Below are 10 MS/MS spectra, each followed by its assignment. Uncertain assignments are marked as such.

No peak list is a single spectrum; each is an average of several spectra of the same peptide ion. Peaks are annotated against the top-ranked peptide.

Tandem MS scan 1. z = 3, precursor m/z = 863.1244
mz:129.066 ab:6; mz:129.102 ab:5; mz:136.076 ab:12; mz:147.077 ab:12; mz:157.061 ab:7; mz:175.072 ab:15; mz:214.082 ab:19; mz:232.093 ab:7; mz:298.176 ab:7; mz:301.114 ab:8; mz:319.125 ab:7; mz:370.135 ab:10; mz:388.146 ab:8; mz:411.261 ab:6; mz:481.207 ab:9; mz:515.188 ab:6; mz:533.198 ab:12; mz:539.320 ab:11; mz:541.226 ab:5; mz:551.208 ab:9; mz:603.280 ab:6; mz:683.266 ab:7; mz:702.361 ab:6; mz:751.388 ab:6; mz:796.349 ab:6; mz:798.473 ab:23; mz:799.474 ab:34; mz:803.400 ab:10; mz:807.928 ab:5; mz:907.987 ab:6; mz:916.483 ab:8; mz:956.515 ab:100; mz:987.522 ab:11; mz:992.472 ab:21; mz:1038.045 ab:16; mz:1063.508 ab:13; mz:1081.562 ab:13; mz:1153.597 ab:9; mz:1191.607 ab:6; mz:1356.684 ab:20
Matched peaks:
| m/z | ion |
|---|---|
| 803.400 | y7 |
| 916.483 | y8 +I |
| 987.522 | y9 +A |
| 751.388 | b13^2+ |
Best match: QLDQTTQRFNVGLVAITDVQNAR
Probability correct: 0.60
Close rivals: something else (0.40)

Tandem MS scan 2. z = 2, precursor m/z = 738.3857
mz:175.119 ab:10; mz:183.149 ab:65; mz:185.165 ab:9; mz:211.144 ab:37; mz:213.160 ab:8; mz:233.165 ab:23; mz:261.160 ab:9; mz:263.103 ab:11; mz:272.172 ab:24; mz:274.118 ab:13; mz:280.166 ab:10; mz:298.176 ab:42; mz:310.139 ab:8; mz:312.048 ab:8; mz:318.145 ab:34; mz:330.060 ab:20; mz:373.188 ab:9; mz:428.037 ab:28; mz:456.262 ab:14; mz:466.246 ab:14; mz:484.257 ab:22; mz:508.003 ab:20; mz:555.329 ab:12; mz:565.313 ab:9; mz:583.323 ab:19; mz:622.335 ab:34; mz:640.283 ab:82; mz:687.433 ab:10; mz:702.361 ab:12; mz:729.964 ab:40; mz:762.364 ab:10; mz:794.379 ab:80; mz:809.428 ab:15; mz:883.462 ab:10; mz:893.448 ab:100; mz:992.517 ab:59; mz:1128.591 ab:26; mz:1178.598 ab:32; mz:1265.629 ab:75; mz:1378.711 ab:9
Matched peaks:
| m/z | ion |
|---|---|
| 175.119 | y1 +R |
| 622.335 | y5 |
| 794.379 | y7 +GD |
| 893.448 | y8 +V |
| 992.517 | y9 +V |
| 1178.598 | y10 +W |
| 1265.629 | y11 +S |
| 1378.711 | y12 +L |
| 211.144 | b2 +PL |
| 298.176 | b3 +S |
| 484.257 | b4 +W |
| 583.323 | b5 +V |
| 280.166 | b3-H2O |
| 466.246 | b4-H2O |
| 565.313 | b5-H2O |
| 183.149 | a2 |
| 456.262 | a4 |
| 555.329 | a5 |
| 274.118 | internal-SW |
| 373.188 | internal-SWV |
Best match: PLSWVVGDQGVYR
Probability correct: 0.99
Modified residues: none; Protein: NADH-quinone oxidoreductase subunit B (nuoB, P0AFC7)

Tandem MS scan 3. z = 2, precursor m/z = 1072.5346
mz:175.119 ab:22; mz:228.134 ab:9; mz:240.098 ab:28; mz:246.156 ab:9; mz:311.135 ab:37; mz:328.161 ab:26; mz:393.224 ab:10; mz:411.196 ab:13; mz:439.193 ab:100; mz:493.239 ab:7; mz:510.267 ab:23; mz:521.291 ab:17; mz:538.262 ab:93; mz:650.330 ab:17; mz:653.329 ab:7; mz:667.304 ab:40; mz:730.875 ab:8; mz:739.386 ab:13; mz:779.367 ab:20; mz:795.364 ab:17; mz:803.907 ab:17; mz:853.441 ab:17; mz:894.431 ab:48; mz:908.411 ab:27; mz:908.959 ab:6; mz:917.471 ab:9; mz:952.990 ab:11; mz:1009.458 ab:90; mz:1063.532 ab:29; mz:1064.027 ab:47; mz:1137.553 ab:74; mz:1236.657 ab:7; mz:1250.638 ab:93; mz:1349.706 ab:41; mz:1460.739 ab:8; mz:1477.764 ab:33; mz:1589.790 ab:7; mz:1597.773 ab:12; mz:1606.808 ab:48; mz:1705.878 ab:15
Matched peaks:
| m/z | ion |
|---|---|
| 175.119 | y1 +R |
| 246.156 | y2 +A |
| 393.224 | y3 +F |
| 650.330 | y5 +EQ |
| 779.367 | y6 +E |
| 908.411 | y7 +E |
| 1009.458 | y8 +T |
| 1137.553 | y9 +K |
| 1250.638 | y10 +L |
| 1349.706 | y11 +V |
| 1477.764 | y12 +Q |
| 739.386 | y12^2+ |
| 1606.808 | y13 +E |
| 803.907 | y13^2+ |
| 1705.878 | y14 +V |
| 853.441 | y14^2+ |
| 917.471 | y15^2+ +Q |
| 952.990 | y16^2+ +A |
| 240.098 | b2 +Q[-17.0265]Q |
| 311.135 | b3 +A |
| 439.193 | b4 +Q |
| 538.262 | b5 +V |
| 667.304 | b6 +E |
| 795.364 | b7 +Q |
| 894.431 | b8 +V |
| 1236.657 | b11 +LKT |
| 1460.739 | y12-NH3 |
| 730.875 | y12-NH3^2+ |
| 1589.790 | y13-NH3 |
| 908.959 | y15-NH3^2+ |
| 411.196 | a4 |
| 510.267 | a5 |
| 1063.532 | precursor-H2O^2+ |
| 1064.027 | precursor-NH3^2+ |
| 228.134 | internal-QV |
| 328.161 | internal-QAQ |
Best match: Q[-17.0265]QAQVEQVLKTEEEQFAR
Probability correct: 0.99
Modified residues: cyclisation to pyroglutamate on Q1; Protein: Alanine--tRNA ligase (alaS, P00957)

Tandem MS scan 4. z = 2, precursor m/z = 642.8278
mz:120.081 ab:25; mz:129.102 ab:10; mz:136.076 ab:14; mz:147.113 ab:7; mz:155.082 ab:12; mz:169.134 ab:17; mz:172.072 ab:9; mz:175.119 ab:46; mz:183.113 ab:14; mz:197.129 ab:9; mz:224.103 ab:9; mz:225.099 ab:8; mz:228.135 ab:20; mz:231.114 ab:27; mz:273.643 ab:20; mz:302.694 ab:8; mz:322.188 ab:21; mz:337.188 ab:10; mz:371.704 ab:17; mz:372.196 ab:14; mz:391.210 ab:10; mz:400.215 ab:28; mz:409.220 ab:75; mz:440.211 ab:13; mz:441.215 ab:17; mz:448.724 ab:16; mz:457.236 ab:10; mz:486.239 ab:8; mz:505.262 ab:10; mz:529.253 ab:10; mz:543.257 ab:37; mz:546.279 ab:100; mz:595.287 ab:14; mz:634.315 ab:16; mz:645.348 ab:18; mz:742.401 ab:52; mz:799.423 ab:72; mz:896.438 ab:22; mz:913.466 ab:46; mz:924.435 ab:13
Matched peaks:
| m/z | ion |
|---|---|
| 175.119 | y1 +R |
| 322.188 | y2 +F |
| 409.220 | y3 +S |
| 546.279 | y4 +H |
| 645.348 | y5 +V |
| 742.401 | y6 +P |
| 371.704 | y6^2+ |
| 799.423 | y7 +G |
| 400.215 | y7^2+ |
| 913.466 | y8 +N |
| 457.236 | y8^2+ |
| 372.196 | b3 +Q[-17.0265]FL |
| 486.239 | b4 +N |
| 543.257 | b5 +G |
| 391.210 | y3-H2O |
| 529.253 | y4-NH3 |
| 896.438 | y8-NH3 |
| 448.724 | y8-NH3^2+ |
| 505.262 | y9-NH3^2+ |
| 231.114 | a2 |
| 634.315 | precursor-NH3^2+ |
| 155.082 | internal-GP |
| 169.134 | internal-PV-CO |
| 172.072 | internal-NG |
| 197.129 | internal-PV |
| 225.099 | internal-HS |
| 228.135 | internal-LN |
| 120.081 | F immonium |
Best match: Q[-17.0265]FLNGPVHSFR
Probability correct: 0.99
Modified residues: cyclisation to pyroglutamate on Q1; Protein: Uncharacterized protein YdiY (ydiY, P76206)

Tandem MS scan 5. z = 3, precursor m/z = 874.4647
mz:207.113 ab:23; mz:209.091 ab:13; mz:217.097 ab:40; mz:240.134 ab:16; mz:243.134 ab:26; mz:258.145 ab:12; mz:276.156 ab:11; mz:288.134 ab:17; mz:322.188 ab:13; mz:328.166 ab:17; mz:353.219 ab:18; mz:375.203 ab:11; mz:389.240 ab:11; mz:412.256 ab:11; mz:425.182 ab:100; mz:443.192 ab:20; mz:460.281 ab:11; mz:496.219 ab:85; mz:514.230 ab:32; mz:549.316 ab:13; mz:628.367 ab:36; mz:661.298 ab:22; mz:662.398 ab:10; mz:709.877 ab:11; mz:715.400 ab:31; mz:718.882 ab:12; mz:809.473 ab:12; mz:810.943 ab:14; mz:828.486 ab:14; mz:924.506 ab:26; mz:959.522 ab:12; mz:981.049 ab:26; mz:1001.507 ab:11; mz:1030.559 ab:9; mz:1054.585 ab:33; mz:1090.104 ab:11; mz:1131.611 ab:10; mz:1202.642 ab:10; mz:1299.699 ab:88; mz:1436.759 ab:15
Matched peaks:
| m/z | ion |
|---|---|
| 276.156 | y2 +EK |
| 389.240 | y3 +L |
| 460.281 | y4 +A |
| 628.367 | y6 +PA |
| 715.400 | y7 +S |
| 828.486 | y8 +I |
| 959.522 | y9 +M |
| 1030.559 | y10 +A |
| 1131.611 | y11 +T |
| 1202.642 | y12 +A |
| 1299.699 | y13 +P |
| 1436.759 | y14 +H |
| 718.882 | y14^2+ |
| 810.943 | y16^2+ +LA |
| 924.506 | y18^2+ +NI |
| 981.049 | y19^2+ +I |
| 1054.585 | y20^2+ +F |
| 1090.104 | y21^2+ +A |
| 209.091 | b2 +Q[-17.0265]P |
| 443.192 | b4 +FS |
| 514.230 | b5 +A |
| 661.298 | b6 +F |
| 1001.507 | b9 +INI |
| 258.145 | y2-H2O |
| 709.877 | y14-H2O^2+ |
| 425.182 | b4-H2O |
| 496.219 | b5-H2O |
| 328.166 | a3 |
| 240.134 | internal-PAA |
| 243.134 | internal-LE |
| 322.188 | internal-LAH |
| 353.219 | internal-PAAL |
| 375.203 | internal-FIN |
| 412.256 | internal-NILA |
Best match: Q[-17.0265]PFSAFINILAHPATAMISPAALEK
Probability correct: 0.99
Modified residues: cyclisation to pyroglutamate on Q1; Protein: Glutathione-binding protein GsiB (gsiB, P75797)

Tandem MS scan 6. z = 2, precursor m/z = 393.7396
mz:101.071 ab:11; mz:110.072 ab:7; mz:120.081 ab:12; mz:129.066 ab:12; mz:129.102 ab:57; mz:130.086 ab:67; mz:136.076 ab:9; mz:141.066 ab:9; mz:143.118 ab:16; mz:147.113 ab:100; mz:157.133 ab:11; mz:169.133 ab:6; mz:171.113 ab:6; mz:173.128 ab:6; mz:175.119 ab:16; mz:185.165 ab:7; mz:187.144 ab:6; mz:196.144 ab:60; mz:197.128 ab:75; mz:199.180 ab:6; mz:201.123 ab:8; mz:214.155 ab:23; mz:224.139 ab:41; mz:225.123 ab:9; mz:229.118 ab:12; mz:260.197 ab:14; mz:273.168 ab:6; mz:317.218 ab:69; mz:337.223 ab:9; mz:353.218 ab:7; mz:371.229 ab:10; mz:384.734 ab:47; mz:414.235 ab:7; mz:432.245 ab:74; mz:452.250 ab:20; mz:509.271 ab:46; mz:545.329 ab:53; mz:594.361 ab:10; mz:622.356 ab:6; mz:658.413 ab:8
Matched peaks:
| m/z | ion |
|---|---|
| 147.113 | y1 +K |
| 260.197 | y2 +I |
| 317.218 | y3 +G |
| 432.245 | y4 +D |
| 545.329 | y5 +I |
| 273.168 | y5^2+ |
| 658.413 | y6 +L |
| 129.102 | y1-H2O |
| 130.086 | y1-NH3 |
| 414.235 | y4-H2O |
| 224.139 | b2-H2O |
| 225.123 | b2-NH3 |
| 337.223 | b3-H2O |
| 452.250 | b4-H2O |
| 509.271 | b5-H2O |
| 622.356 | b6-H2O |
| 101.071 | a1 |
| 214.155 | a2 |
| 384.734 | precursor-H2O^2+ |
| 143.118 | internal-GI-CO |
| 171.113 | internal-GI |
| 201.123 | internal-ID-CO |
| 229.118 | internal-ID |
Best match: QLIDGIK
Probability correct: 0.99
Modified residues: none; Protein: Adenylosuccinate lyase (purB, P0AB89)

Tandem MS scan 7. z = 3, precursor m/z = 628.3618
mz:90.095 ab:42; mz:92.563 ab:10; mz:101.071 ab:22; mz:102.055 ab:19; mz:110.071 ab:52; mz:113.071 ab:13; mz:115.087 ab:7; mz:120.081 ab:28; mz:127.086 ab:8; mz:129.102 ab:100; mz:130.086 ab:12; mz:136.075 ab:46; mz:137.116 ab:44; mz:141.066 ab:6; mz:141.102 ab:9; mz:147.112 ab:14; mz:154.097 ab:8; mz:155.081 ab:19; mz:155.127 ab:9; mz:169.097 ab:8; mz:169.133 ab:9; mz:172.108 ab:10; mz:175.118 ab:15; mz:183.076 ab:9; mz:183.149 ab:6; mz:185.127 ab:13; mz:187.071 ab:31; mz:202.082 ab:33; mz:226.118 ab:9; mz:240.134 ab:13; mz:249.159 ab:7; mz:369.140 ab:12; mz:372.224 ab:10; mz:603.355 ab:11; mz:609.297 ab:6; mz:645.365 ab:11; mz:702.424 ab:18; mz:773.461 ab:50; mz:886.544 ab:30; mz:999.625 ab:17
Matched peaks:
| m/z | ion |
|---|---|
| 147.112 | y1 +K |
| 603.355 | y5 |
| 702.424 | y6 +V |
| 773.461 | y7 +A |
| 886.544 | y8 +I |
| 999.625 | y9 +L |
| 129.102 | y1-H2O |
| 130.086 | y1-NH3 |
| 183.076 | b2-NH3 |
| 369.140 | b4-NH3 |
| 609.297 | b6-H2O |
| 101.071 | a1 |
| 172.108 | a2 |
| 102.055 | E immonium |
Best match: QAGELQEKLIAVNRVSK
Probability correct: 0.90
Modified residues: none; Protein: Small ribosomal subunit protein uS5 (rpsE, P0A7W1)

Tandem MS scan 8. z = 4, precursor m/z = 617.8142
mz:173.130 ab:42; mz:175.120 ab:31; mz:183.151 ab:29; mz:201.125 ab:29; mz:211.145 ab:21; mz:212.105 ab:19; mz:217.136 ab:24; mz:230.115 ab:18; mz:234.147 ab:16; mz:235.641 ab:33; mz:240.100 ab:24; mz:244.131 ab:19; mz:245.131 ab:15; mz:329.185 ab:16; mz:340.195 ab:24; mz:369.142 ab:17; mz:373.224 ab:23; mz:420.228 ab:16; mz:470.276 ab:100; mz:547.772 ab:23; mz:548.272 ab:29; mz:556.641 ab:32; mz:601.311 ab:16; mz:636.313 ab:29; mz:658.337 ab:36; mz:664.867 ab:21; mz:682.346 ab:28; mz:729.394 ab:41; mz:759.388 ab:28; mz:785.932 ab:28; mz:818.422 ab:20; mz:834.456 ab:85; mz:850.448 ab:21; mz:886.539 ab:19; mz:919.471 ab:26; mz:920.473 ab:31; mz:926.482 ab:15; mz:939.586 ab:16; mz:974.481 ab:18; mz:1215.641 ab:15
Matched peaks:
| m/z | ion |
|---|---|
| 175.120 | y1 +R |
| 373.224 | y3 +PT |
| 470.276 | y4 +P |
| 235.641 | y4^2+ |
| 658.337 | y6 +GM |
| 759.388 | y7 +T |
| 974.481 | y9 +SQ |
| 240.100 | b2-NH3 |
| 369.142 | b3-NH3 |
| 682.346 | b11-H2O^2+ |
| 329.185 | internal-ISQ |
Best match: QQEVFDLIRDHISQTGMPPTR
Probability correct: 0.90
Modified residues: none; Protein: LexA repressor (lexA, P0A7C2)

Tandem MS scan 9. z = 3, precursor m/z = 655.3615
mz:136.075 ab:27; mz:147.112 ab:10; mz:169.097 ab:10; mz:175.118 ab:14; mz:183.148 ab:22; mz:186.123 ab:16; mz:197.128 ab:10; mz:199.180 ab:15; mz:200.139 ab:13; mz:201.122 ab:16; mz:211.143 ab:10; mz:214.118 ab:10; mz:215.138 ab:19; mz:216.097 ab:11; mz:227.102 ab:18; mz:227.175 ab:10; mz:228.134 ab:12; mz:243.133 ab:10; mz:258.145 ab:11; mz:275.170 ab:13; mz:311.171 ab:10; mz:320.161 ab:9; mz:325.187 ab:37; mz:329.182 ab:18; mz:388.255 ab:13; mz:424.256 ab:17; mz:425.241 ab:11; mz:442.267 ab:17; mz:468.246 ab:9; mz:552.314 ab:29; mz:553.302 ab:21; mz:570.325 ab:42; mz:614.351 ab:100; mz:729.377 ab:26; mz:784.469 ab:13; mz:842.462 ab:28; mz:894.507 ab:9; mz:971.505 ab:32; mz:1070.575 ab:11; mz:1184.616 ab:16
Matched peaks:
| m/z | ion |
|---|---|
| 147.112 | y1 +K |
| 275.170 | y2 +Q |
| 388.255 | y3 +I |
| 614.351 | y5 +PE |
| 729.377 | y6 +D |
| 842.462 | y7 +I |
| 971.505 | y8 +E |
| 1070.575 | y9 +V |
| 1184.616 | y10 +N |
| 216.097 | b2 +QS |
| 329.182 | b3 +L |
| 442.267 | b4 +L |
| 570.325 | b5 +Q |
| 894.507 | b8 +PLN |
| 258.145 | y2-NH3 |
| 311.171 | b3-H2O |
| 424.256 | b4-H2O |
| 425.241 | b4-NH3 |
| 552.314 | b5-H2O |
| 553.302 | b5-NH3 |
| 183.148 | internal-PL-CO |
| 186.123 | internal-NV-CO |
| 199.180 | internal-LL-CO |
| 200.139 | internal-LN-CO |
| 201.122 | internal-SL |
| 211.143 | internal-PL |
| 214.118 | internal-NV |
| 215.138 | internal-EI-CO |
| 227.102 | internal-PE |
| 227.175 | internal-LL |
| 228.134 | internal-LN |
| 243.133 | internal-EI |
| 325.187 | internal-PLN |
| 468.246 | internal-PEIQ |
Best match: QSLLQPLNVEIDPEIQK
Probability correct: 0.99
Modified residues: none

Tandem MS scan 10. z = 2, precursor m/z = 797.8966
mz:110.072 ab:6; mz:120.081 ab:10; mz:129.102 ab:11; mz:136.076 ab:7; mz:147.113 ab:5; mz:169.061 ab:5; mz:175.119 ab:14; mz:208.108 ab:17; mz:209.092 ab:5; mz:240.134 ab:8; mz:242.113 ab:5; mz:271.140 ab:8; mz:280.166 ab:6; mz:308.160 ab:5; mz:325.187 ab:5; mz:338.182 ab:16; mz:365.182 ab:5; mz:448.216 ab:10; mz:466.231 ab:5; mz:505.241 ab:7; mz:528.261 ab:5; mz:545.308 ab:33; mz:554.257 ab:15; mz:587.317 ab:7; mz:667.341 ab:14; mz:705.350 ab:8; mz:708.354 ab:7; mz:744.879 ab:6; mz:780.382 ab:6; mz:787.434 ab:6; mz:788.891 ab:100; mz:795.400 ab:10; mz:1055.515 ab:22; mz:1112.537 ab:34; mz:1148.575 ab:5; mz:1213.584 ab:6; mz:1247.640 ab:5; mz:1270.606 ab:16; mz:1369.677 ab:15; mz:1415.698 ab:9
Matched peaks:
| m/z | ion |
|---|---|
| 175.119 | y1 +R |
| 338.182 | y2 +Y |
| 554.257 | y4 +SE |
| 667.341 | y5 +L |
| 795.400 | y6 +Q |
| 1055.515 | y8 +PY |
| 528.261 | y8^2+ |
| 1112.537 | y9 +G |
| 1213.584 | y10 +T |
| 1270.606 | y11 +G |
| 1369.677 | y12 +V |
| 325.187 | b3 +QPV |
| 208.108 | b2-H2O |
| 209.092 | b2-NH3 |
| 308.160 | b3-NH3 |
| 365.182 | b4-NH3 |
| 466.231 | b5-NH3 |
| 788.891 | precursor-H2O^2+ |
| 136.076 | Y immonium |
Best match: QPVGTGPYQLSEYR
Probability correct: 0.99
Modified residues: none; Protein: Probable ABC transporter periplasmic-binding protein SapA (sapA, Q47622)

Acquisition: The sample was obtained from Escherichia coli. Fragmentation technique: HCD.